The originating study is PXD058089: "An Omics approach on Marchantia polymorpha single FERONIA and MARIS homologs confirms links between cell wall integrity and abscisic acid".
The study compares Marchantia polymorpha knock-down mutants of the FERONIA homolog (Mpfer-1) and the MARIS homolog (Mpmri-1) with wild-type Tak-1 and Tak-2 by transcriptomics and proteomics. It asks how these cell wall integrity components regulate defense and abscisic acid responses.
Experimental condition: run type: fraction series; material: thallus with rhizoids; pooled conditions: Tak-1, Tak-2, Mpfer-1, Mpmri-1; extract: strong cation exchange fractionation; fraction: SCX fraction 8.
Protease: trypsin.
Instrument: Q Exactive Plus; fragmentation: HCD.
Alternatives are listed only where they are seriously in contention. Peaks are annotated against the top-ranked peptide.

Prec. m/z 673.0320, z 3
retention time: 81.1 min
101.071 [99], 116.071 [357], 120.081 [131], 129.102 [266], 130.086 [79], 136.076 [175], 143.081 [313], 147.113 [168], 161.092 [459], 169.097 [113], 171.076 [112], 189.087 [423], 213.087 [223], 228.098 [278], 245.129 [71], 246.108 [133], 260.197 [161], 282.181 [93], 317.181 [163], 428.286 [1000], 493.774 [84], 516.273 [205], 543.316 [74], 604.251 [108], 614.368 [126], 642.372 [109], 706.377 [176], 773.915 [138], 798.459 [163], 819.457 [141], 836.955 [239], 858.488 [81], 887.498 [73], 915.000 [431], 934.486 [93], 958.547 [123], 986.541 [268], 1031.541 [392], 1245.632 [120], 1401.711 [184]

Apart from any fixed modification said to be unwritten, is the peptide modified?
No, none to report.

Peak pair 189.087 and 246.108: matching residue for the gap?
They sit 57.021 apart, and that matches glycine (G) (residue mass 57.021).

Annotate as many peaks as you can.
y1 +K: 147.113
y2 +L: 260.197
y4 +PA: 428.286
y5 +D: 543.316
y6 +Y: 706.377
y7 +I: 819.457
y8 +D: 934.486
y9 +P: 1031.541
y9++: 516.273
y14++: 836.955
y16++ +GV: 915.000
b2 +ST: 189.087
b3 +G: 246.108
b6 +VLR: 614.368
b8 +PF: 858.488
b9 +Q: 986.541
b9++: 493.774
y1-H2O: 129.102
y1-NH3: 130.086
b2-H2O: 171.076
b3-H2O: 228.098
a2: 161.092
a9: 958.547
internal PA: 169.097
internal PD: 213.087
internal PF: 245.129
internal PAL: 282.181
imm(Q): 101.071
imm(F): 120.081
imm(Y): 136.076

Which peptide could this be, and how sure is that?
STGVLRPFQPDIYDPALK
Estimated confidence: near certain, 99%

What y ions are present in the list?
y1, y2, y4, y5, y6, y7, y8, y9, y14 and y16.

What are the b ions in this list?
b2, b3, b6, b8 and b9.